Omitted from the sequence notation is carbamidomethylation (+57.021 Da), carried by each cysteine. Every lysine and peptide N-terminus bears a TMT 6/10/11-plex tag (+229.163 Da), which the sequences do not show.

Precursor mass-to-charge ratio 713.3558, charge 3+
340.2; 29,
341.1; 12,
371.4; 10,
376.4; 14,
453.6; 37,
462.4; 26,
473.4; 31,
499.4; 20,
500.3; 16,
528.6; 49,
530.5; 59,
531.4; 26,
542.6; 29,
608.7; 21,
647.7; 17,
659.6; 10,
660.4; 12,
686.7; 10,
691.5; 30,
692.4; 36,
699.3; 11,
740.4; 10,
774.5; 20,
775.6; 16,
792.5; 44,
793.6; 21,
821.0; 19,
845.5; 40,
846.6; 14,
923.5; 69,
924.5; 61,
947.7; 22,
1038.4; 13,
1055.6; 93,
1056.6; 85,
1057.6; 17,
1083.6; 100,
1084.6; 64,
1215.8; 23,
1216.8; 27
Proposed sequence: FSVQTMCPIEGEGNIAR
Est. probability: 0.99
Also possible: none
Elemental formula: C88[13C]4H149N24[15N]O29S2 | Monoisotopic mass: 2137.0499 Da | Intensity explained: 63% | Cleavages seen: 8 of 16 | Protein: Aminoacyl tRNA synthase complex-interacting multifunctional protein 2 (Aimp2, Q8R010) | Species: Mus musculus | Neutral mass: 2137.046 Da | Stretches of unproven order: F1-Q4, P8-I9, E10-G11, N14-R17
Marked peaks: 462.4: b6++, 473.4: y4, 528.6: y10++, 530.5: y5, 531.4: y5 iso1, 542.6: b7++, 608.7: y11++, 647.7: b9++, 659.6: y6, 691.5: b4, 740.4: b11++, 774.5: b5-H2O, 792.5: b5, 793.6: b5 iso1, 845.5: y8, 846.6: y8 iso1, 923.5: b6, 1055.6: y10, 1083.6: b7, 1084.6: b7 iso1, 1215.8: y11

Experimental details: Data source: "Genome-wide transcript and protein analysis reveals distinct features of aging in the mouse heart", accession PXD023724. The material is from Mus musculus. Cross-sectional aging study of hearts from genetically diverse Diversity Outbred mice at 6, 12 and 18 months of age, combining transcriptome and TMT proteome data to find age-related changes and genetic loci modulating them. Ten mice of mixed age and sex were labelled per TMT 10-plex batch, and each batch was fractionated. Sample details: strain: Diversity Outbred; material: heart; mixed in run: 10 mice of ages 6, 12 and 18 months, both sexes. Digestion enzyme: trypsin. For these measurements the instrument was Orbitrap Fusion and fragmentation was done by CID. Expect fragment mass errors of up to 0.5 m/z.